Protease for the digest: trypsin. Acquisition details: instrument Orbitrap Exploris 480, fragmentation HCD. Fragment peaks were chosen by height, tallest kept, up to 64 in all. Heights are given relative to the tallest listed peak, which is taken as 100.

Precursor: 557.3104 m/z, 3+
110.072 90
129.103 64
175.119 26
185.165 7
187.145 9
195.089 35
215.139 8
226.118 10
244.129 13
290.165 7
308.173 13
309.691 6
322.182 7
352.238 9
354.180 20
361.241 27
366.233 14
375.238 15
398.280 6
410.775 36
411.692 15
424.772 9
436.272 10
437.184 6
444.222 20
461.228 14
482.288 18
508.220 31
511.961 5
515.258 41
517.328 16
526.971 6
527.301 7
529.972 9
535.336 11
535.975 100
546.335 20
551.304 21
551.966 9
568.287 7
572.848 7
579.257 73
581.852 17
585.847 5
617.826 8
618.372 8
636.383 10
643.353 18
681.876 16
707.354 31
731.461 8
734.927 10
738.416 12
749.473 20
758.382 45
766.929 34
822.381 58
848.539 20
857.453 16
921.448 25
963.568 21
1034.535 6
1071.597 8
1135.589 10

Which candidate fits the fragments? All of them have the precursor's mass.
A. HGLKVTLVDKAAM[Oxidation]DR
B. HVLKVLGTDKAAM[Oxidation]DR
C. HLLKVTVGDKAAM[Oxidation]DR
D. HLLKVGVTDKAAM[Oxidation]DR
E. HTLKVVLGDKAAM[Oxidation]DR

Choice A, HGLKVTLVDKAAM[Oxidation]DR.

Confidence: confident
Peak assignments:
110.072,immonium H
175.119,y1
187.145,internal-TL-28
195.089,b2
215.139,internal-TL
244.129,internal-DK
290.165,b3-18
308.173,b3
309.691,b6-18^2
322.182,y6-64^2
354.180,y6^2
366.233,b7-18^2
375.238,b7^2
398.280,internal-GLKV
411.692,y7^2
424.772,b8^2
436.272,b4
437.184,y3
444.222,y4-64
461.228,y8^2
482.288,b9^2
508.220,y4
515.258,y5-64
517.328,b5-18
535.336,b5
535.975,precursor-64^3
546.335,b10^2
551.304,precursor-18^3
572.848,b11-18^2
579.257,y5
581.852,b11^2
617.826,y11^2
618.372,b6-18
636.383,b6
643.353,y6-64
681.876,y12^2
707.354,y6
731.461,b7-18
734.927,y14-64^2
738.416,y13^2
749.473,b7
758.382,y7-64
766.929,y14^2
822.381,y7
848.539,b8
857.453,y8-64
921.448,y8
963.568,b9
1034.535,y9
1135.589,y10